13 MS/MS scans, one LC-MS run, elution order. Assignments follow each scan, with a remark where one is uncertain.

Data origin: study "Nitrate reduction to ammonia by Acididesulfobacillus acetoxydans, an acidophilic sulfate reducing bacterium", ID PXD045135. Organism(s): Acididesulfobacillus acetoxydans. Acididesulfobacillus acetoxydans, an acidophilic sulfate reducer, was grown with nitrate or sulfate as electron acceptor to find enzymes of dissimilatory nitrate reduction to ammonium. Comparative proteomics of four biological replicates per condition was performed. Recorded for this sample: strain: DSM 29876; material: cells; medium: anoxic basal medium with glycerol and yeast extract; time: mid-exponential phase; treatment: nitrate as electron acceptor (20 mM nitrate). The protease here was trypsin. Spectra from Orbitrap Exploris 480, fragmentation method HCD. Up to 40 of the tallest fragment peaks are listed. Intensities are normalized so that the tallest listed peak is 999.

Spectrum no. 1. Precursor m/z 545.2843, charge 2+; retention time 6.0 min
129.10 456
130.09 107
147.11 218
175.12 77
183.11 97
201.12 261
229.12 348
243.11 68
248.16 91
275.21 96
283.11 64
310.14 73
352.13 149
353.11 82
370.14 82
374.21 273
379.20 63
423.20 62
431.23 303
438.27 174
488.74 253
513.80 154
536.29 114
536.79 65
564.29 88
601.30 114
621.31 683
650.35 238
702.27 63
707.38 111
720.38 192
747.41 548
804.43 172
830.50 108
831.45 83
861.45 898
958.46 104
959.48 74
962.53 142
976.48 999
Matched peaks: 147.11 y(1) | 275.21 y(2) | 438.27 y(3) | 650.35 y(5) | 747.41 y(6) | 374.21 y(6)++ | 804.43 y(7) | 861.45 y(8) | 431.23 y(8)++ | 976.48 y(9) | 488.74 y(9)++ | 229.12 b(2) | 129.10 y(1)-H2O | 130.09 y(1)-NH3 | 201.12 a(2) | 310.14 int PPD | 601.30 int PPDYK
Proposed sequence: IDGGPPDYKK
Estimated confidence: 0.99

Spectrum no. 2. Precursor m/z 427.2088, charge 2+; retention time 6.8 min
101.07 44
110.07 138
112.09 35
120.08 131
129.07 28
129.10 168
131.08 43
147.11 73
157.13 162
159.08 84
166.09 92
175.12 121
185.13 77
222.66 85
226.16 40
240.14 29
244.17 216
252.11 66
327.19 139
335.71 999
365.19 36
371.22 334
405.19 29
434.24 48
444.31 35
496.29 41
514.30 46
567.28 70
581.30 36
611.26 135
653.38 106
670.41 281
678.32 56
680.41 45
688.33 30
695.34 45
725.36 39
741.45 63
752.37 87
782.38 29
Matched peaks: 166.09 y(1) | 567.28 y(5) | 695.34 y(6) | 752.37 y(7) | 159.08 b(2) | 688.33 b(7) | 678.32 y(6)-NH3 | 131.08 a(2) | 101.07 immonium Q | 120.08 immonium F
Proposed sequence: TGQKEGSF
Estimated confidence: 0.90

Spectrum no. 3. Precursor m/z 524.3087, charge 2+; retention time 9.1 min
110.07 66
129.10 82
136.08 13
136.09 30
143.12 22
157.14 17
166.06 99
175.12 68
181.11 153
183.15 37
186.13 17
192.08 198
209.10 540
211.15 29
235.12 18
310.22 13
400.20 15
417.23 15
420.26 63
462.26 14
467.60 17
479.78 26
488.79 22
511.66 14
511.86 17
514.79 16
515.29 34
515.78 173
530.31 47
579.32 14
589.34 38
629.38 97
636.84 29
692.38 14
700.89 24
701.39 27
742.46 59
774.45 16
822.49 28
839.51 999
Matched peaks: 175.12 y(1) | 417.23 y(3) | 530.31 y(4) | 629.38 y(5) | 742.46 y(6) | 839.51 y(7) | 420.26 y(7)++ | 488.79 y(8)++ | 209.10 b(2) | 400.20 y(3)-NH3 | 822.49 y(7)-NH3 | 181.11 a(2) | 183.15 int PL-CO | 211.15 int PL | 235.12 int HP | 310.22 int PLV | 110.07 immonium H
Proposed sequence: AHPLVLNQR
Estimated confidence: 0.99

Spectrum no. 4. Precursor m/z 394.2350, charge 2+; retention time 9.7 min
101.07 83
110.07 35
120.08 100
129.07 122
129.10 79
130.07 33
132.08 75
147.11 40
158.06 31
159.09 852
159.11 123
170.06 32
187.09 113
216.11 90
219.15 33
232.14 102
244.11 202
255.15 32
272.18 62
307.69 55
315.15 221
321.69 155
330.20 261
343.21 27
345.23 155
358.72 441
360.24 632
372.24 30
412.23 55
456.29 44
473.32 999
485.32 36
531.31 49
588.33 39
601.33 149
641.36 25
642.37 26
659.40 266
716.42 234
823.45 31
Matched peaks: 147.11 y(1) | 360.24 y(3) | 473.32 y(4) | 659.40 y(5) | 330.20 y(5)++ | 716.42 y(6) | 358.72 y(6)++ | 129.07 b(2) | 315.15 b(3) | 641.36 b(6) | 129.10 y(1)-H2O | 343.21 y(3)-NH3 | 456.29 y(4)-NH3 | 642.37 y(5)-NH3 | 321.69 y(5)-NH3++ | 101.07 a(2) | 216.11 int GW-CO | 244.11 int GW | 159.09 immonium W
Proposed sequence: AGWLGRK
Estimated confidence: 0.99

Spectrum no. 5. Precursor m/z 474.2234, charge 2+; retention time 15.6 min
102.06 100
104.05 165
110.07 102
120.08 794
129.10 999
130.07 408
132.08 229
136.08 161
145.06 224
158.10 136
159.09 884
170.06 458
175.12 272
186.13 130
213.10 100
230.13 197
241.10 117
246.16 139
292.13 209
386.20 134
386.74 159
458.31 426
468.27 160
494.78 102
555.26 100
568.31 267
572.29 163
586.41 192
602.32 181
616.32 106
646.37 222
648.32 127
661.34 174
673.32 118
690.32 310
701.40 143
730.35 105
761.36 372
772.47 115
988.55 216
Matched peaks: 690.32 y(6) | 761.36 y(7) | 572.29 b(5) | 555.26 b(5)-NH3 | 230.13 a(2) | 386.20 int AGKE | 102.06 immonium E | 159.09 immonium W
Proposed sequence: WAGKEWNG
Estimated confidence: 0.90

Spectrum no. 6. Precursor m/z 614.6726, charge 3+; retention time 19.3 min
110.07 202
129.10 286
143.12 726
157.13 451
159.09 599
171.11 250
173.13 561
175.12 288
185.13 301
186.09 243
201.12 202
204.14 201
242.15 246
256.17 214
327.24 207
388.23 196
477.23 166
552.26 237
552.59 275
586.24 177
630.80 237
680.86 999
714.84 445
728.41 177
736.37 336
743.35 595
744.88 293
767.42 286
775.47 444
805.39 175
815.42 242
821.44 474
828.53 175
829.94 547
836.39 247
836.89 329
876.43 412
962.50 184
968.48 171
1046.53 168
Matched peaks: 767.42 y(7) | 821.44 y(14)++ | 201.12 b(2) | 815.42 b(7) | 962.50 b(8) | 129.10 y(1)-H2O | 173.13 a(2) | 110.07 immonium H
Proposed sequence: TVLSREEFIGNVNVHK
Estimated confidence: 0.90

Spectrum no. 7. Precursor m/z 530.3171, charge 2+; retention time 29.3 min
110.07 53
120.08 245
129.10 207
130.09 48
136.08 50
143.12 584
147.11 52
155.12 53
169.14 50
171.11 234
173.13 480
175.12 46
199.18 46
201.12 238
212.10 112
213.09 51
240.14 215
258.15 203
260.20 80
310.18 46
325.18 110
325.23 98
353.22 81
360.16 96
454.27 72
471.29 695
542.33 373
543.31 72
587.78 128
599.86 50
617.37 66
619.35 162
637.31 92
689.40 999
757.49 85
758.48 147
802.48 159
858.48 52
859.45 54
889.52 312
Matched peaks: 147.11 y(1) | 260.20 y(2) | 471.29 y(4) | 542.33 y(5) | 689.40 y(6) | 802.48 y(7) | 889.52 y(8) | 171.11 b(2) | 258.15 b(3) | 129.10 y(1)-H2O | 130.09 y(1)-NH3 | 454.27 y(4)-NH3 | 240.14 b(3)-H2O | 353.22 b(4)-H2O | 143.12 a(2) | 173.13 int LS-CO | 201.12 int LS | 212.10 int PN | 120.08 immonium F
Proposed sequence: GLSIFAPNLK
Estimated confidence: 0.99

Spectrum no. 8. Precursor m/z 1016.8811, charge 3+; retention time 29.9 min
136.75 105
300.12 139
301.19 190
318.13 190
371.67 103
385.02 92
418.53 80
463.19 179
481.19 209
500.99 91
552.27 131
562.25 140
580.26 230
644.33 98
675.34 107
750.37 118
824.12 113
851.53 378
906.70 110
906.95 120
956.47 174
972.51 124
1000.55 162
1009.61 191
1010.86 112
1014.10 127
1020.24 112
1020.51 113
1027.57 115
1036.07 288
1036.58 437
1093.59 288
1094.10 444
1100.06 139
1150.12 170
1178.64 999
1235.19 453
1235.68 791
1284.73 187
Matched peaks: 301.19 y(3) | 851.53 y(9) | 1009.61 y(11) | 1000.55 y(20)++ | 1036.07 y(21)++ | 1093.59 y(22)++ | 1150.12 y(23)++ | 1178.64 y(24)++ | 1235.19 y(25)++ | 1284.73 y(26)++ | 318.13 b(3) | 481.19 b(4) | 580.26 b(5) | 750.37 b(7) | 1020.51 b(19)++ | 1027.57 y(21)-NH3++ | 300.12 b(3)-H2O | 463.19 b(4)-H2O | 562.25 b(5)-H2O | 675.34 b(6)-H2O | 552.27 a(5) | 1010.86 p-H2O+++ | 1036.58 y(21)++ M+1 | 1094.10 y(22)++ M+1
Proposed sequence: TDTYVLGIDAPLRHSGDVEGTPGAVLIGPK
Estimated confidence: 0.90

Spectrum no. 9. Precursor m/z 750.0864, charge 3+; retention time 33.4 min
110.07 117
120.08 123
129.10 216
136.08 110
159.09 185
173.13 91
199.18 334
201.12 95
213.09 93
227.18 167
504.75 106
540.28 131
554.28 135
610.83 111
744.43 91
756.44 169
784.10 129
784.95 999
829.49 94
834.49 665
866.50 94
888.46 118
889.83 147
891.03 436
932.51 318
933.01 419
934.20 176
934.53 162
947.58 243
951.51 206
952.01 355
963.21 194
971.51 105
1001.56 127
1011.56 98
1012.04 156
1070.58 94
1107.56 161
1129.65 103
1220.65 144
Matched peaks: 932.51 y(16)++ | 227.18 b(2) | 129.10 y(1)-H2O | 199.18 a(2) | 110.07 immonium H | 159.09 immonium W | 933.01 y(16)++ M+1
Proposed sequence: LLGTPLNLDEWALAHELKSK
Estimated confidence: 0.60

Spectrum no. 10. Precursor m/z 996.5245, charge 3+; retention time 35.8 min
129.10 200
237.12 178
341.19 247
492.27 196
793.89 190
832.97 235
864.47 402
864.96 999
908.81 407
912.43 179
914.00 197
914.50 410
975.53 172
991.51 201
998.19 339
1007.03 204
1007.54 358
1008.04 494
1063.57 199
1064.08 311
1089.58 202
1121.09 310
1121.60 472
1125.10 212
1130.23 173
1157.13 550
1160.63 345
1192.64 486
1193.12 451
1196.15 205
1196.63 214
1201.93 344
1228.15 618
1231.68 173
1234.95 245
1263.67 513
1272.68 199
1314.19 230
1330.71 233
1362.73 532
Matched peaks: 492.27 y(4) | 991.51 y(9) | 864.47 y(16)++ | 914.00 y(17)++ | 1007.03 y(18)++ | 1063.57 y(19)++ | 1121.09 y(20)++ | 237.12 a(2) | 914.50 y(17)++ M+1 | 1007.54 y(18)++ M+1 | 1008.04 y(18)++ M+2 | 1064.08 y(19)++ M+1 | 1121.60 y(20)++ M+1
Proposed sequence: YTPTAAAADLWVPIRPGTDTALVDGM[Oxidation]IR
Estimated confidence: 0.90

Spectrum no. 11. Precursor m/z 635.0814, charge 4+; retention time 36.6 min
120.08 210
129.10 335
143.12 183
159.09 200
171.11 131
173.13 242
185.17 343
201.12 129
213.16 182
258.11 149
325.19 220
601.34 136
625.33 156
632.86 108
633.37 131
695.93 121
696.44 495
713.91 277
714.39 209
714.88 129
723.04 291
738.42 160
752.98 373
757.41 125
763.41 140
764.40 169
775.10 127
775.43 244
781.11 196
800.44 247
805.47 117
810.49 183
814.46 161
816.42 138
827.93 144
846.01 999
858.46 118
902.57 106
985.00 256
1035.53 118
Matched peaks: 763.41 y(13)++ | 827.93 y(14)++ | 985.00 y(17)++ | 1035.53 y(18)++ | 723.04 y(19)+++ | 258.11 b(3) | 120.08 immonium F | 159.09 immonium W
Proposed sequence: EAGIPTAGWEVFEDAAKAKDYIR
Estimated confidence: 0.90

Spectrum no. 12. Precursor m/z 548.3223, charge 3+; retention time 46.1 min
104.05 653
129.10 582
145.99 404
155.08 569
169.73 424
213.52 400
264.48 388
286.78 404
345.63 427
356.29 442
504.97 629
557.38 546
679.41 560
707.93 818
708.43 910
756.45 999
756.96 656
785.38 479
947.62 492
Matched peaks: 557.38 y(5) | 947.62 y(8) | 679.41 y(12)++ | 707.93 y(13)++ | 756.45 y(14)++ | 104.05 immonium M
Proposed sequence: MPGPIAEVYKVLGLR
Estimated confidence: 0.90

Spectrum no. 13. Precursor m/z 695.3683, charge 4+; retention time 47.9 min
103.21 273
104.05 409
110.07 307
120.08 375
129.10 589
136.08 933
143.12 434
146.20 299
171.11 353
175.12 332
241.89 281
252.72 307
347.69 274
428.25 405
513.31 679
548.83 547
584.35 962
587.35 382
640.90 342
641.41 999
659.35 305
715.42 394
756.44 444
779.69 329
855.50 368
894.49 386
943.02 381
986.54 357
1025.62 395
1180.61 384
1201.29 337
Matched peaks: 175.12 y(1) | 641.41 y(6) | 756.44 y(7) | 855.50 y(8) | 428.25 y(8)++ | 1025.62 y(10) | 513.31 y(10)++ | 548.83 y(11)++ | 584.35 y(12)++ | 171.11 b(2) | 659.35 b(7) | 143.12 a(2) | 104.05 immonium M | 120.08 immonium F | 136.08 immonium Y
Proposed sequence: GIGFNAVTEAYEDMIAAGIVDPAKVAR
Estimated confidence: 0.90